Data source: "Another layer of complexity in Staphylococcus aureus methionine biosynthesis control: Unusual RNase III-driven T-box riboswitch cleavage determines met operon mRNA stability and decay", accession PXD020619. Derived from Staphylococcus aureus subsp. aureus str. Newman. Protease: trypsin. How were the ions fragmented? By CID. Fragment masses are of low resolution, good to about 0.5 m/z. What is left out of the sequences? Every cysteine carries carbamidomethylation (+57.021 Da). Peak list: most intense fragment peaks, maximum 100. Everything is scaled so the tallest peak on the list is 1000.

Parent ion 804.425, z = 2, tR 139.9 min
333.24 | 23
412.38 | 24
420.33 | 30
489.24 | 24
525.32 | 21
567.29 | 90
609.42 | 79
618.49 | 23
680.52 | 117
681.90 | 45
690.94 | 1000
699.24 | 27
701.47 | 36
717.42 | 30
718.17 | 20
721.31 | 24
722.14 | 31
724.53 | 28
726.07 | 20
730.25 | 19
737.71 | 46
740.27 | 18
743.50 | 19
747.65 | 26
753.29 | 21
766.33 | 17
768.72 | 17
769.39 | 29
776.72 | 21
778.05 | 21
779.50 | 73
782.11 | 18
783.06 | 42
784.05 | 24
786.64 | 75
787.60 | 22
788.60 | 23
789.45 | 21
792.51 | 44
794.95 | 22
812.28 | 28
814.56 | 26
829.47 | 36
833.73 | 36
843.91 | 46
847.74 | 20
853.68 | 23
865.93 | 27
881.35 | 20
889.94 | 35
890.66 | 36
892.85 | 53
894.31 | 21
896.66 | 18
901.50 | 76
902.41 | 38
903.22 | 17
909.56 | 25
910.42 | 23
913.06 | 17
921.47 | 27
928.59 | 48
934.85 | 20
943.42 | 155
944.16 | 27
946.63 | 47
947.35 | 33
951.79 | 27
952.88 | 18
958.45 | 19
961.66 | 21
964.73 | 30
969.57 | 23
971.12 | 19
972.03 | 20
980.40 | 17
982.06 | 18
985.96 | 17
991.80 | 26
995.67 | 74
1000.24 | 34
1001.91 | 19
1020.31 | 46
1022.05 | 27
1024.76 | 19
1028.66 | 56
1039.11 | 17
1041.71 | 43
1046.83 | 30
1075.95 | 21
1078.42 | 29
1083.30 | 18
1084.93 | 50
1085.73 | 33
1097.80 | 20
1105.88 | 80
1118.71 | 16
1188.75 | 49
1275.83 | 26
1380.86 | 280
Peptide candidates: {"NIPFDELVLFSSAR": "confident"}
Formula: C74H114N18O22
Bonds covered: 6 of 13
Organism: Staphylococcus aureus
Order taken from the database: N1-I2, P3-L7, S12-R14
Ion assignments:
ion	m/z
y3	333.24
y4	420.33
y5	567.29
y6	680.52
y12++	690.94
y7	779.50
b7	829.47
b8	928.59
b9	1041.71
b10	1188.75
b11	1275.83
y12	1380.86